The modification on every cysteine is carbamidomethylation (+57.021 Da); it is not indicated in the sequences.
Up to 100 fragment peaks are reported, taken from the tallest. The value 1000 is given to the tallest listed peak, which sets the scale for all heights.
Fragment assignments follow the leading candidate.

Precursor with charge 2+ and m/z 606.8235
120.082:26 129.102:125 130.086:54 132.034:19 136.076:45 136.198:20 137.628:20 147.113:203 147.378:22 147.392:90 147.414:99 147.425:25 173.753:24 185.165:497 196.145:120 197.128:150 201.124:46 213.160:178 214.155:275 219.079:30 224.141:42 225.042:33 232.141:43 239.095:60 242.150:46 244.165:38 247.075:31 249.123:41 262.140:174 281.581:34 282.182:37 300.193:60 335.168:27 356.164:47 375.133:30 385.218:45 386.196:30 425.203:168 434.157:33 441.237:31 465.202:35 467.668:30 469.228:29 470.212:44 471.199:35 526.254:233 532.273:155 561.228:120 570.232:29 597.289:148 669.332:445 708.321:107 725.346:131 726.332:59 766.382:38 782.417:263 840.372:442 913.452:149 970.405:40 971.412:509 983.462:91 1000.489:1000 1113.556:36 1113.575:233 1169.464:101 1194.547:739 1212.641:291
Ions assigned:
y1-H2O: 129.102
y1-NH3: 130.086
y1: 147.113
a2: 185.165
b2: 213.160
b3-H2O: 282.182
b3: 300.193
y5^2: 335.168
y3-H2O: 385.218
y4: 532.273
y5: 669.332
y6: 782.417
y7: 913.452
y8-NH3: 983.462
y8: 1000.489
y9: 1113.575
precursor: 1212.641
Candidate peptides:
1) VLSMLHEQQK, probability 0.99
Formula: C52H89N15O16S; Bond coverage: 7 of 9; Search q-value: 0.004; Organism: Trichoplusia ni; Precursor neutral mass: 1211.632 Da; Order taken from the database: E7-Q9

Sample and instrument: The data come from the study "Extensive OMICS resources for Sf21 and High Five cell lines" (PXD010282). Species listed for the study: Spodoptera frugiperda and Trichoplusia ni. Sample conditions: strain: High Five; material: cells; extract: tryptic peptides, high pH reversed-phase prefractionated; method: MaxQuant Andromeda peak list, HCD FTMS. Digested with trypsin. Note that fragments of known charge are reported as if singly charged.